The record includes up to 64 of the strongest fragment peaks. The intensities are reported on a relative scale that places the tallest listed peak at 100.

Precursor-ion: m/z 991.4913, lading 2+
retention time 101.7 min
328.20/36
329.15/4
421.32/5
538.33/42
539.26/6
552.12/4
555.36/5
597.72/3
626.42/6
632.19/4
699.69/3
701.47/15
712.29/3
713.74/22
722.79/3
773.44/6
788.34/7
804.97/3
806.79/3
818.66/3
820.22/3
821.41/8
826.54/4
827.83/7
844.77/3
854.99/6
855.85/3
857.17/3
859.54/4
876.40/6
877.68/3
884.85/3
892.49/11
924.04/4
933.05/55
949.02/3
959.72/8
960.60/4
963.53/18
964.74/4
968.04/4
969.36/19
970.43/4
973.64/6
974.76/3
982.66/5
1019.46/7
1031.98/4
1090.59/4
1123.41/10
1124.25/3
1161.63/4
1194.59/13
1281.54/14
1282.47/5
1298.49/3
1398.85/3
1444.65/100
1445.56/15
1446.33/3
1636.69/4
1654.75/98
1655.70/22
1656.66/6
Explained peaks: [(328.20, "y3"), (538.33, "y5"), (539.26, "y5 M+1"), (701.47, "y6"), (788.34, "y7"), (821.41, "b5"), (859.54, "y8"), (892.49, "b6"), (963.53, "b7"), (982.66, "p-18^2"), (1019.46, "y9"), (1090.59, "y10"), (1123.41, "b8"), (1124.25, "b8 M+1"), (1161.63, "y11"), (1194.59, "b9"), (1281.54, "b10"), (1282.47, "b10 M+1"), (1444.65, "b11"), (1445.56, "b11 M+1"), (1636.69, "b13-18"), (1654.75, "b13"), (1655.70, "b13 M+1")]
Best hit: (+229.16)-NM(+15.99)C(+57.02)GLAAC(+57.02)ASYPIPLV
How sure: 99%
PTMs: a TMT 6/10/11-plex tag on the N-terminus, oxidation on M2, carbamidomethylation on C3 and carbamidomethylation on C8
Molecular formula: C83[13C]4H141N20[15N]O25S3
Theoretical neutral mass: 1980.9674 Da
Protein match: Pro-cathepsin H (CTSH, P09668)
Residues: 320-335
Species: Homo sapiens
Order taken from the database: N1-L5, P12-I13, P14-V16

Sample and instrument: Taxonomy: Homo sapiens. Sample conditions: material: bronchoalveolar lavage fluid supernatant; mixed groups: active TB pretreatment and end of treatment in one TMT set; extract: albumin and IgG depleted, C18 StageTip fractionated peptides; fraction: fraction 6. Digestion was done with trypsin. Spectra from Orbitrap Fusion Lumos, fragmentation method CID. Low-resolution MS/MS; allow 0.5 m/z on fragment masses.